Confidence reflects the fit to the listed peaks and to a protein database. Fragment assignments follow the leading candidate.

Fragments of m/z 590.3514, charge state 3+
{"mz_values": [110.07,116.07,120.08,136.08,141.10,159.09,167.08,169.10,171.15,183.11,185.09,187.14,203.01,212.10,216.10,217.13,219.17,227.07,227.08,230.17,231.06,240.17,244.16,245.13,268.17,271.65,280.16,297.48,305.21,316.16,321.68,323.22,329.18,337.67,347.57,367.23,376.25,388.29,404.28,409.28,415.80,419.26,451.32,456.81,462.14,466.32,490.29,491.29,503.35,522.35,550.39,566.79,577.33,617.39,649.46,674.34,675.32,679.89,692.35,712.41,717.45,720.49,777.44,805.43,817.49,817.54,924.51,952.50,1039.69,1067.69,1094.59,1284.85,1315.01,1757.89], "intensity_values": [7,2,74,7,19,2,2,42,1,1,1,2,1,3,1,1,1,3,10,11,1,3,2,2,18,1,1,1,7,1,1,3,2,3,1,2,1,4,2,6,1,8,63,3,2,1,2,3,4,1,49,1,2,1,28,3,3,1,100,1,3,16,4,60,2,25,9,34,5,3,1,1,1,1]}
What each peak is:
m/z 451.32: y1 +K(+304.21)
m/z 550.39: y2 +V
m/z 649.46: y3 +V
m/z 720.49: y4 +A
m/z 817.54: y5 +P
m/z 409.28: y5++
m/z 419.26: b1 +(+304.21)-N
m/z 490.29: b2 +A
m/z 577.33: b3 +S
m/z 692.35: b4 +D
m/z 805.43: b5 +L
m/z 952.50: b6 +F
m/z 674.34: b4-H2O
m/z 675.32: b4-NH3
m/z 777.44: a5
m/z 924.51: a6
m/z 141.10: internal PA-CO
m/z 169.10: internal PA
m/z 217.13: internal FP-CO
m/z 245.13: internal FP
m/z 268.17: internal PAV
m/z 316.16: internal FPA
m/z 367.23: internal PAVV
m/z 120.08: imm. F
m/z 305.21: tag ion
ID: (+304.21)-NASDLFPAVVK(+304.21)
Confidence in the match: very strong
Modified residues: a TMTpro tag on the N-terminus and a TMTpro tag on K11; Matched intensity: 83%; Measured neutral mass: 1768.032 Da; Order taken from the database: none

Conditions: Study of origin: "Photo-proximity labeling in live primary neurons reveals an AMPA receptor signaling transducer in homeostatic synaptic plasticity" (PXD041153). Species of origin: Rattus norvegicus. Sample details: material: primary neurons. Protein cleavage by trypsin. Spectra from Orbitrap Exploris 480. Fragment peaks have been charge-reduced to 1+ wherever their charge could be determined.